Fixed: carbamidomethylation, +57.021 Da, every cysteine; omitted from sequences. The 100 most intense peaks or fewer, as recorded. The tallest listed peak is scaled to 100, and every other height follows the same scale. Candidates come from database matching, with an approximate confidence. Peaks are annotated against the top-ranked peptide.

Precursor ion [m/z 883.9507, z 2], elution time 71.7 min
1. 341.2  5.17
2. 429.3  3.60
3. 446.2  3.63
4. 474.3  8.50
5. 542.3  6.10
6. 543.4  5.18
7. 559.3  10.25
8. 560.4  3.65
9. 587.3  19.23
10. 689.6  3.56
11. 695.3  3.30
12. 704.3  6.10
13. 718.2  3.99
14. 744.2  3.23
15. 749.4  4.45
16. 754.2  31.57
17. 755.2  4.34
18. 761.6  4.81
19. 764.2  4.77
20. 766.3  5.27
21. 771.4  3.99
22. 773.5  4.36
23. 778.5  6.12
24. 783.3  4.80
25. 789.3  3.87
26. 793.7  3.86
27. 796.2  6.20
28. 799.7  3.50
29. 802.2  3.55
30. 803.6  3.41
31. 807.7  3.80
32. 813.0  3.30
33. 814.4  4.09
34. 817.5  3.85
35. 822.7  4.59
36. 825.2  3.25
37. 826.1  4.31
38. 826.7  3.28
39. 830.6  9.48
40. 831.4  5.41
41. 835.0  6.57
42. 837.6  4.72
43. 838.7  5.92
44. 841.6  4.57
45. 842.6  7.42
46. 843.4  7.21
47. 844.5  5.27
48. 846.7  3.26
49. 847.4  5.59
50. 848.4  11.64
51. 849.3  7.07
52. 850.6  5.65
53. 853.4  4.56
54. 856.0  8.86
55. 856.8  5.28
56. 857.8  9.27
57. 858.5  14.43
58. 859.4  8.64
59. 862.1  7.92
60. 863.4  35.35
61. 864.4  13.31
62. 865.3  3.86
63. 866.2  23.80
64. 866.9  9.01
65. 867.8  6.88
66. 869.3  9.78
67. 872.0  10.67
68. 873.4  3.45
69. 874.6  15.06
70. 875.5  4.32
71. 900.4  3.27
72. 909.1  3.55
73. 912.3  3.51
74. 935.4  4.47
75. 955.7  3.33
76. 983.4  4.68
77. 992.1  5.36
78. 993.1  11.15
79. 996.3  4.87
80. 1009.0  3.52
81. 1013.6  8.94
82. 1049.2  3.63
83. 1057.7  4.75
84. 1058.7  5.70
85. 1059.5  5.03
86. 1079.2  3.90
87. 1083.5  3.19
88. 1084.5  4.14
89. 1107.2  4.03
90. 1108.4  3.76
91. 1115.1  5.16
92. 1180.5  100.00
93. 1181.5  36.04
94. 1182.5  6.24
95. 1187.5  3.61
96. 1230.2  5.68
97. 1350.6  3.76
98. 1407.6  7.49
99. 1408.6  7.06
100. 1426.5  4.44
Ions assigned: 695.3 y5, 796.2 y6, 1083.5 y9, 1180.5 y10, 1350.6 y12, 1407.6 y13, 754.2 y14(2+), 474.3 b5, 587.3 b6, 771.4 b8, 858.5 b9, 446.2 a5, 559.3 a6, 859.4 b9 isotope, 1181.5 y10 isotope, 1408.6 y13 isotope
Candidate: IFVGGLPSSLTDEEFR
Match probability: 0.99
PTMs: none
Precursor mass error: -1.0 ppm
Bond coverage: 10 of 15
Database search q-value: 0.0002
Observed mass: 1765.887 Da
Stretches of unproven order: I1-F2, D12-R16

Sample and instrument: Peptides were generated by digestion with trypsin. Which fragmentation method? CID. Expect fragment mass errors of up to 0.5 m/z.